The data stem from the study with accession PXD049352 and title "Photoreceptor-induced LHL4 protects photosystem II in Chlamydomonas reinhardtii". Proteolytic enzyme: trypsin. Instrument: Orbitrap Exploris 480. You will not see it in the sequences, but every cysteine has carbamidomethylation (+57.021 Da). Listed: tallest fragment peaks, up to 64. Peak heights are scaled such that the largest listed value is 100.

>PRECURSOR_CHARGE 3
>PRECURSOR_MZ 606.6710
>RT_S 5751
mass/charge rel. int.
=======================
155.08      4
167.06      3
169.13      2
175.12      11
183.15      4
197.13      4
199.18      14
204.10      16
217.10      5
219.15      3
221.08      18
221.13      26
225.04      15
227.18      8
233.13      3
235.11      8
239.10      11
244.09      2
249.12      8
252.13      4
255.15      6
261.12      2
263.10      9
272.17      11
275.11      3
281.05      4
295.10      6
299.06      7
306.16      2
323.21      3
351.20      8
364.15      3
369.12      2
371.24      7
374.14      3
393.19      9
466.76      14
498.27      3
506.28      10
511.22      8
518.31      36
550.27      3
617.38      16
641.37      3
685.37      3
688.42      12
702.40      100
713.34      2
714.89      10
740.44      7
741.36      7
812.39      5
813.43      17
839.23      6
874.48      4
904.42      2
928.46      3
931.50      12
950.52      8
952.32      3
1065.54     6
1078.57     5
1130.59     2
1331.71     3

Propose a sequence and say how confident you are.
{"IIYPPGVFGGEAVFVPR": "99%"}

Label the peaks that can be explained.
175.12 (y1); 272.17 (y2); 371.24 (y3); 518.31 (y4); 617.38 (y5); 688.42 (y6); 874.48 (y8); 931.50 (y9); 1078.57 (y10); 1331.71 (y13); 714.89 (y14++); 227.18 (b2); 641.37 (b6); 740.44 (b7); 1130.59 (b11); 255.15 (y2-NH3); 199.18 (a2); 244.09 (internal GGE); 252.13 (internal PPG); 351.20 (internal PPGV); 498.27 (internal PPGVF)